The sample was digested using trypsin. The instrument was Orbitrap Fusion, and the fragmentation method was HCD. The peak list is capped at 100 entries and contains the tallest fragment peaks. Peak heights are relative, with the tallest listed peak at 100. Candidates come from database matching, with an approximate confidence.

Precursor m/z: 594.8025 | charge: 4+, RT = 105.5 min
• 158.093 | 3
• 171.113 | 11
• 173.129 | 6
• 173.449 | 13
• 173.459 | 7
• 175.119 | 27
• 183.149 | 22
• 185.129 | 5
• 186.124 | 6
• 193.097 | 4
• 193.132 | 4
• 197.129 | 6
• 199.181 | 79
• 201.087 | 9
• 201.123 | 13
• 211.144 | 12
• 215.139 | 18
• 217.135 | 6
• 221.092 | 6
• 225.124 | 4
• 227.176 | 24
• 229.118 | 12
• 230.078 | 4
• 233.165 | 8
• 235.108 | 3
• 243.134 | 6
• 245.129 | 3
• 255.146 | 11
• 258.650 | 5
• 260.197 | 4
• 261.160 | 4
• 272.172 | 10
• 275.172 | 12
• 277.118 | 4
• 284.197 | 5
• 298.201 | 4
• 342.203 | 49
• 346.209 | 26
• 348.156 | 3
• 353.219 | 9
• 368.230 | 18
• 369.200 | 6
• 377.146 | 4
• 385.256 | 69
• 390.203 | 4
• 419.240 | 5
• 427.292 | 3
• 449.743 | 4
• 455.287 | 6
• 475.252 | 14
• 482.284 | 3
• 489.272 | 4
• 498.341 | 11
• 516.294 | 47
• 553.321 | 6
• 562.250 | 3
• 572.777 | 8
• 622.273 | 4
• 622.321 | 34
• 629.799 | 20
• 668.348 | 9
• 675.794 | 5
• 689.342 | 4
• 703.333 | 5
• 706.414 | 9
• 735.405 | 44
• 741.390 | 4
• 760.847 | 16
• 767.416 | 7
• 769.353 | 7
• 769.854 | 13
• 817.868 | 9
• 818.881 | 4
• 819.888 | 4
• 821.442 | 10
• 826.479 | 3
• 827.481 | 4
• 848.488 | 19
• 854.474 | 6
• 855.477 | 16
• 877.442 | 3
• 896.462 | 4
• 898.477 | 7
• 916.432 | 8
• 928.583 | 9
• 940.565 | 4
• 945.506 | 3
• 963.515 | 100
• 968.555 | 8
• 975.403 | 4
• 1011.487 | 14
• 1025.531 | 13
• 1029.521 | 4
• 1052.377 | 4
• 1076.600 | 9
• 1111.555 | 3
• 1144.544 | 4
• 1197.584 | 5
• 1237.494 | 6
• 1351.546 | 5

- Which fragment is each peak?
  y1+ at 175.119 | y3+ at 385.256 | y3++ at 193.132 | y4+ at 498.341 | y5++ at 298.201 | b2+ at 171.113 | b3+ at 284.197 | b8+ at 898.477 | b8++ at 449.743 | b9+ at 1029.521 | b10+ at 1144.544 | b10++ at 572.777 | b11++ at 629.799 | b12++ at 703.333 | b13++ at 760.847 | b14++ at 817.868 | y1-NH3+ at 158.093 | y3-NH3+ at 368.230

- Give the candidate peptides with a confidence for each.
  GLLGKYEHMDNFDNFPIPLR (almost certain, 99%)
Likely also present: LIDILFEAGAK (2+, m/z 595.35): b2+ at 227.176 | y3+ at 275.172 | b3+ at 342.203 | y4+ at 346.209 | b4+ at 455.287 | y5+ at 475.252 | y6+ at 622.321 | y7+ at 735.405 | y8+ at 848.488 | y9+ at 963.515 | y10+ at 1076.600